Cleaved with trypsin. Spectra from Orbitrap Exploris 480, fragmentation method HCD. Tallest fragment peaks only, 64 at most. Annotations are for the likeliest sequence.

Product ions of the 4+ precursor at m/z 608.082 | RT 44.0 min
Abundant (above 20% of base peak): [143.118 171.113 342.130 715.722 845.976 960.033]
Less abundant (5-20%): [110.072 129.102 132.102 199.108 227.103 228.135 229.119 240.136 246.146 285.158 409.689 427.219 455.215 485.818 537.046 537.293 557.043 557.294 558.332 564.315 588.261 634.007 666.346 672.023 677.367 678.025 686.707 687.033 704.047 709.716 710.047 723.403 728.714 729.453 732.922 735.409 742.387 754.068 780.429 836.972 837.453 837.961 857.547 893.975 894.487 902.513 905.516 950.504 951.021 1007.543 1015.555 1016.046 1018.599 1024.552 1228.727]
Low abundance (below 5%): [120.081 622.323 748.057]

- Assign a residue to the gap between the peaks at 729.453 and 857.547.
  The gap comes to 128.094. The residue that fits is lysine (K), residue mass 128.095.

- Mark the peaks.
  [(132.102, "y1 +L"), (246.146, "y2 +N"), (729.453, "y6"), (857.547, "y7 +K"), (485.818, "y8(2+) +L"), (1228.727, "y10 +EE"), (732.922, "y12(2+) +HV"), (845.976, "y14(2+) +PE"), (564.315, "y14(3+)"), (902.513, "y15(2+) +L"), (960.033, "y16(2+) +D"), (1024.552, "y17(2+) +E"), (715.722, "y18(3+) +P"), (537.046, "y18(4+)"), (171.113, "b2 +GL"), (285.158, "b3 +N"), (728.714, "b19(3+)"), (228.135, "y2-18"), (229.119, "y2-17"), (836.972, "y14-18(2+)"), (837.453, "y14-17(2+)"), (951.021, "y16-18(2+)"), (1015.555, "y17-18(2+)"), (1016.046, "y17-17(2+)"), (143.118, "a2"), (199.108, "int. PE-28"), (227.103, "int. PE"), (342.130, "int. PED"), (455.215, "int. PEDL"), (110.072, "H immonium"), (537.293, "y18(4+) 13C"), (837.961, "y14-17(2+) 13C")]

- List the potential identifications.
  GLNPEDLPEHVEELKEKILNL (prob. 0.99)